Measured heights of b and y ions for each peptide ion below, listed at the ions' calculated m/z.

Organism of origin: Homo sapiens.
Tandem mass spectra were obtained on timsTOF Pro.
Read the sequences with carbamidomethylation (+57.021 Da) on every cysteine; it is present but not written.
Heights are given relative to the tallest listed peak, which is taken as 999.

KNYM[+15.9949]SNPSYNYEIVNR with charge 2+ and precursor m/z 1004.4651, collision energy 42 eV
243.145 545 b2
289.162 383 y2
388.230 999 y3
406.208 545 b3
501.314 343 y4
553.244 515 b4
640.276 646 b5
754.319 474 b6
1070.526 414 y8
1101.467 232 b9
1157.559 333 y9
1254.611 252 y10
1368.654 151 y11

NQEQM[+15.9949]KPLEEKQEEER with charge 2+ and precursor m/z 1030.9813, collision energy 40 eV
304.162 527 y2
372.151 999 b3
433.204 659 y3
500.210 461 b4
647.245 351 b5
690.305 571 y5
775.340 132 b6
818.400 439 y6
947.443 154 y7
1286.622 121 y10
1561.753 263 y12

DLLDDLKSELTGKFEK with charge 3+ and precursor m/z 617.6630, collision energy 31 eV
229.118 943 b2
276.155 563 y2
355.198 404 y6^2
411.740 396 y7^2
423.224 357 y3
551.319 595 y4
572.256 174 b5
583.824 595 y10^2
608.340 547 y5
622.324 190 b11^2
640.366 523 y11^2
697.880 738 y12^2
709.388 285 y6
755.393 999 y13^2
811.935 634 y14^2
813.435 190 b7
822.472 650 y7
868.477 357 y15^2
951.515 166 y8
1029.510 389 b9
1038.547 79 y9
1166.642 436 y10
1279.726 79 y11

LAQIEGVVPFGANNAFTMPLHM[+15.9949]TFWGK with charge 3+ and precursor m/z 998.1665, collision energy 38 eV
313.187 277 b3
390.214 241 y3
426.271 678 b4
555.314 999 b5
612.335 255 b6
638.330 481 y5
711.404 401 b7
756.362 627 y12^2
810.472 518 b8
1043.487 722 y18^2
1092.014 452 y19^2
1141.548 613 y20^2
1191.082 766 y21^2
1219.593 583 y22^2
1284.114 343 y23^2
1340.656 284 y24^2

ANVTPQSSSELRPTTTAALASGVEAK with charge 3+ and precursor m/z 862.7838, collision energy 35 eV
285.156 295 b3
347.193 165 y3
386.203 484 b4
387.721 196 y8^2
590.314 161 y6
611.315 172 b6
658.856 354 y14^2
661.352 247 y7
684.349 220 b13^2
698.347 72 b7
774.436 76 y8
793.449 82 y16^2
845.473 251 y9
901.486 148 y18^2
945.002 206 y19^2
988.518 264 y20^2
1001.453 258 b10
1052.548 38 y21^2
1101.074 999 y22^2
1151.598 312 y23^2
1185.101 213 b24^2
1201.132 227 y24^2
1270.639 179 b12
1316.706 89 y14

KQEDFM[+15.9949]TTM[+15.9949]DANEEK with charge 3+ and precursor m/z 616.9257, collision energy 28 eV
386.203 999 b3
519.241 295 y4
590.278 338 y5
648.299 141 b5
705.305 718 y6
787.311 647 b13^2
795.334 380 b6
852.340 464 y7
896.382 155 b7
953.388 718 y8
1054.436 155 y9